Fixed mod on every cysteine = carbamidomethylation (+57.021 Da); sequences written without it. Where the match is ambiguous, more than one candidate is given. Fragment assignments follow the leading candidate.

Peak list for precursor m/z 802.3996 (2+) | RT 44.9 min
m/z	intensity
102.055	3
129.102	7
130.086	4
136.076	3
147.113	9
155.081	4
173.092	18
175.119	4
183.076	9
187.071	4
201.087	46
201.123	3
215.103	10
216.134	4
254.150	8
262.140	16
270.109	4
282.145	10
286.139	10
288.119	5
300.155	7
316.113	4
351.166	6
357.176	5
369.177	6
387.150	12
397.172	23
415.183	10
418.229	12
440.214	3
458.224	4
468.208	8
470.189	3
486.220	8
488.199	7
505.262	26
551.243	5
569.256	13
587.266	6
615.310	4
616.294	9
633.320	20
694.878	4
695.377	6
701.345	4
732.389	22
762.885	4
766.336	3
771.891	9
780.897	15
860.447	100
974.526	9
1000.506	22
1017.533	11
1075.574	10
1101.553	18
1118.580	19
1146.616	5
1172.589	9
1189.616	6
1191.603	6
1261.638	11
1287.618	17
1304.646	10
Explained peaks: y9+ (860.447); b2+ (201.087); y5+ (505.262); b4-H2O+ (397.172); y10-NH3+ (1000.506); y7+ (732.389); y6+ (633.320); y11+ (1118.580); y11-NH3+ (1101.553); a2+ (173.092); y13-NH3+ (1287.618); y2+ (262.140); b6-H2O+ (569.256); y4+ (418.229); y10+ (1017.533); int(AVD) (286.139); y13+ (1304.646); b3-H2O+ (282.145); b4+ (415.183); int(VD) (215.103); y12-NH3+ (1172.589); y6-NH3+ (616.294); b2-H2O+ (183.076); y1+ (147.113); b5-H2O+ (468.208); b5+ (486.220); b3+ (300.155); y1-H2O+ (129.102); y12+ (1189.616); b6+ (587.266); int(DAT) (288.119); int(AVDA) (357.176); int(DA) (187.071); a5+ (458.224); y1-NH3+ (130.086); y6-H2O+ (615.310); int(DAT-H2O) (270.109); a1+ (102.055)
Matches:
#1 EAVDATR(+0.98)GAVQSGVDK 0.99
Mods: citrullination on R7
Elemental formula: C65H110N20O27
Calculated monoisotopic mass: 1602.7849 Da
Precursor mass error: -0.2 ppm
Explained intensity: 77%
Source protein: Perilipin-3 (PLIN3, O60664)
Residues: 149-164
Organism: Homo sapiens
Stretches of unproven order: E1-A2, G8-A9, G13-V14

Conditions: Organism: Homo sapiens. The sample: material: saliva; clinical group: healthy; fraction: 5. Fragmentation mode: HCD.